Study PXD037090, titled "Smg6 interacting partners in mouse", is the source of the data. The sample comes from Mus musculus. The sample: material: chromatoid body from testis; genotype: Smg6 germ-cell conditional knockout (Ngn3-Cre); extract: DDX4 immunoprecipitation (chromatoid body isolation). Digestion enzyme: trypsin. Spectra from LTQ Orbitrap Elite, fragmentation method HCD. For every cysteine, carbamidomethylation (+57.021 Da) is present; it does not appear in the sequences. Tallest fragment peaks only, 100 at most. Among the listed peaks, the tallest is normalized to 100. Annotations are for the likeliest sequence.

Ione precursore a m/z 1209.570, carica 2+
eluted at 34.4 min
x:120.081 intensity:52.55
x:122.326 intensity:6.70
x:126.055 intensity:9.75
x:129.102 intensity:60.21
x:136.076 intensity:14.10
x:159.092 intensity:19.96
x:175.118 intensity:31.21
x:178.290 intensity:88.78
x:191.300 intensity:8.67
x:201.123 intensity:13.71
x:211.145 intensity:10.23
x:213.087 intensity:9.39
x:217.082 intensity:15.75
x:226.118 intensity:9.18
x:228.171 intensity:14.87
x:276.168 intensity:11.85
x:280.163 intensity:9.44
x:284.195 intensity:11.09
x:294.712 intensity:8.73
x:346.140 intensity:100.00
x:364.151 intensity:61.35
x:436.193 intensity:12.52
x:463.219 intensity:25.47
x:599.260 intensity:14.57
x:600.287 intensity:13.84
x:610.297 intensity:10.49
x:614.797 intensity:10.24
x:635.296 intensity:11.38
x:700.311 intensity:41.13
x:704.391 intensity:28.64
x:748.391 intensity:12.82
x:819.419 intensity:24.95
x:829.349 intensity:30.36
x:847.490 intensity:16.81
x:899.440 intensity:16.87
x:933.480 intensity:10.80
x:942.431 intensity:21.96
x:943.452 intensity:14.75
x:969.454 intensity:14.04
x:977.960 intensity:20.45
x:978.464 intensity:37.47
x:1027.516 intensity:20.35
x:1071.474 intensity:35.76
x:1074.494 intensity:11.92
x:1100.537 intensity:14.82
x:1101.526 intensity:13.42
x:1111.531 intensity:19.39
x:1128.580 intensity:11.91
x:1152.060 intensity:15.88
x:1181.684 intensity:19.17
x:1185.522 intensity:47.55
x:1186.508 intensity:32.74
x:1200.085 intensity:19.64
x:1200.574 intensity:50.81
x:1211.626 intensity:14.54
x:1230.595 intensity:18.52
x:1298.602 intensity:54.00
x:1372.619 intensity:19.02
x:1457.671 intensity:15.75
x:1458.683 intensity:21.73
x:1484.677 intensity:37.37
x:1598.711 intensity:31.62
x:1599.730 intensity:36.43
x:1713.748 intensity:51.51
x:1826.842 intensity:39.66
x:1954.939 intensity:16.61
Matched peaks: 120.08: F immonium | 136.08: Y immonium | 159.09: W immonium | 175.12: y1 | 217.08: b2 | 228.17: int VK | 276.17: y2 | 346.14: b3-H2O | 364.15: b3 | 436.19: y3 | 463.22: b4 | 599.26: y4 | 700.31: y5 | 704.39: b6 | 819.42: b7 | 829.35: y6 | 933.48: b8 | 942.43: y7 | 969.45: y15-NH3²⁺ | 977.96: y15²⁺ | 978.46: y15²⁺ M+1 | 1027.52: y16²⁺ | 1071.47: y8 | 1101.53: b9-H2O | 1185.52: y9 | 1200.09: precursor-H2O²⁺ | 1200.57: precursor-NH3²⁺ | 1298.60: y10 | 1458.68: b12-NH3 | 1484.68: y11 | 1598.71: y12 | 1713.75: y13 | 1826.84: y14 | 1954.94: y15
Suggested sequence: DTFVKLDNWLNELETYCTR via the M+1 peak - 0.90
Cleavages seen: 17 of 18
Measured neutral mass: 2417.125 Da (M+1 peak)
Stretches of unproven order: D1-T2